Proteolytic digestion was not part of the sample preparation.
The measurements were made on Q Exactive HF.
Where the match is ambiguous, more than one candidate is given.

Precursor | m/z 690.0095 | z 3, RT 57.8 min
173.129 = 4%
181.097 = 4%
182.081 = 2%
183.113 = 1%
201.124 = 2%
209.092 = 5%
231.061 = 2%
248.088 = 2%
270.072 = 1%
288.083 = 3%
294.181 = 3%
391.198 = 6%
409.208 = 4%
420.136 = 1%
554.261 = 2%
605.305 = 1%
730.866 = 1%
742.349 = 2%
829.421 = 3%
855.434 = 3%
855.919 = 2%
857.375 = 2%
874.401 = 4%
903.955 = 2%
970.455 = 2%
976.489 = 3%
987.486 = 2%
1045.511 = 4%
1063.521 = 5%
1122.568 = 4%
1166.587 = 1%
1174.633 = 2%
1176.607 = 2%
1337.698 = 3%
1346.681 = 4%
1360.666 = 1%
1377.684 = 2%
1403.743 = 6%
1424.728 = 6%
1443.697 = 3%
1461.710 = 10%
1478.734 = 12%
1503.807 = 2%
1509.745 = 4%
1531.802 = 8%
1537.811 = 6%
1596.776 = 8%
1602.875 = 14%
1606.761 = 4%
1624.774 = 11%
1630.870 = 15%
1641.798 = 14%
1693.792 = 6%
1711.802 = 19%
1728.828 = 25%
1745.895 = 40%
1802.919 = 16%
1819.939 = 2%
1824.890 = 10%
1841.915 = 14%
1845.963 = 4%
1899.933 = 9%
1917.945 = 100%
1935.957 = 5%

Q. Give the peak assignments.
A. 248.088 = y2 +DN | 420.136 = y4 +DG | 874.401 = y8 | 987.486 = y9 +L | 1377.684 = y12 +RFS | 1478.734 = y13 +T | 1641.798 = y14 +Y | 1728.828 = y15 +S | 1841.915 = y16 +L | 1935.957 = b17 | 231.061 = y2-NH3 | 288.083 = y3-NH3 | 857.375 = y8-NH3 | 970.455 = y9-NH3 | 1360.666 = y12-NH3 | 1461.710 = y13-NH3 | 730.866 = y13-H2O^2 | 1624.774 = y14-NH3 | 1711.802 = y15-NH3 | 855.919 = y15-H2O^2 | 1824.890 = y16-NH3 | 209.092 = b2-H2O | 409.208 = b4-H2O | 829.421 = b7-H2O | 976.489 = b8-H2O | 1063.521 = b9-H2O | 1176.607 = b10-H2O | 1403.743 = b12-H2O | 1531.802 = b13-H2O | 1630.870 = b14-H2O | 1745.895 = b15-H2O | 1802.919 = b16-H2O | 1917.945 = b17-H2O | 173.129 = internal-LS-CO | 183.113 = internal-LS-H2O | 201.124 = internal-LS

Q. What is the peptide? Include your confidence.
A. EPLSYTRFSLARQVDGDN
Estimated confidence: secure

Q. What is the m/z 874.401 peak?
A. mz=874.401; ion=y8; description=the last 8 residues (ARQVDGDN), charge 1+

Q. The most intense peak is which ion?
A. The peak at m/z 1917.945 belongs to b17-H2O, i.e. the first 17 residues (EPLSYTRFSLARQVDGD), charge 1+ after loss of water.

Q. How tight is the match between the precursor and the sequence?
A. Theoretical m/z 690.0080; mass error +2.2 ppm.

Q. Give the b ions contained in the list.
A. b17.